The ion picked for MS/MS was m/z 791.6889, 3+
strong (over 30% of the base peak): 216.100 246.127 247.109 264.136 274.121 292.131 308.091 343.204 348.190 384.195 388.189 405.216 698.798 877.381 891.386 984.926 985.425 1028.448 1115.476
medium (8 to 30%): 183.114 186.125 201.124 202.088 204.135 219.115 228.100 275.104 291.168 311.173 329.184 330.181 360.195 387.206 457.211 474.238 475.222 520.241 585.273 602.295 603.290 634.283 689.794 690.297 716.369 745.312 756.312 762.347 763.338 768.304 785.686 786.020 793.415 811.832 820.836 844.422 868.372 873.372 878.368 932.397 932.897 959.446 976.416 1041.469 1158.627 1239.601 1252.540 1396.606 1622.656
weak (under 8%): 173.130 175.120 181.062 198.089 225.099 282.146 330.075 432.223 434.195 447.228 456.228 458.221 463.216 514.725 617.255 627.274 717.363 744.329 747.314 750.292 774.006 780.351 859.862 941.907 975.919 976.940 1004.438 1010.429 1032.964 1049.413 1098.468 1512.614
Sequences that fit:
  QYLSQLEDGSHSHEQNGDGSGK (confident)
Chemical formula: C96H145N31O40 | Monoisotopic mass: 2372.0265 Da | Bond coverage: 17 of 21 | Protein: Cuticular protein, putative (8026846, B7PA48) | Species: Ixodes scapularis | Measured neutral mass: 2372.045 Da | Stretches of unproven order: Q1-Y2, S4-Q5, G9-S10, G21-K22
Fragment assignments: 173.13 int. LS-CO, 183.11 int. LS-H2O, 186.13 y2-H2O, 198.09 int. SQ-H2O, 201.12 int. LS, 204.14 y2, 216.10 int. SQ, 225.10 int. SH, 264.14 a2, 274.12 b2-H2O, 275.10 b2-NH3, 291.17 y3, 292.13 b2, 311.17 int. LSQ-H2O, 329.18 int. LSQ, 330.18 y4-H2O, 348.19 y4, 387.21 b3-H2O, 388.19 b3-NH3, 405.22 b3, 463.22 y5, 474.24 b4-H2O, 475.22 b4-NH3, 514.73 y10^2, 520.24 y6, 602.30 b5-H2O, 617.26 y7-NH3, 634.28 y7, 689.79 y14-H2O^2, 690.30 y14-NH3^2, 698.80 y14^2, 716.37 b6-NH3, 744.33 y8-H2O, 745.31 y8-NH3, 747.31 y15-H2O^2, 756.31 y15^2, 762.35 y8, 785.69 prec-H2O^3, 786.02 prec-NH3^3, 811.83 y16-H2O^2, 820.84 y16^2, 844.42 b7-H2O, 868.37 y17-H2O^2, 873.37 y9-H2O, 877.38 y17^2, 891.39 y9, 932.40 y18-H2O^2, 932.90 y18-NH3^2, 959.45 b8-H2O, 975.92 y19-H2O^2, 976.42 y19-NH3^2, 984.93 y19^2, 985.43 y19^2 M+1, 1004.44 b18-H2O^2, 1010.43 y10-H2O, 1028.45 y10, 1032.96 y20-NH3^2, 1041.47 y20^2, 1115.48 y11, 1252.54 y12, 1396.61 y14, 1622.66 y16-H2O

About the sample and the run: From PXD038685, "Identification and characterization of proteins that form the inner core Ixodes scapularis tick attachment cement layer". Organisms in this study: Ixodes scapularis and Oryctolagus cuniculus. Recorded for this sample: extract: urea protein extract, trypsin digest. Proteins were digested with trypsin. Mass spectrometer: Q Exactive HF.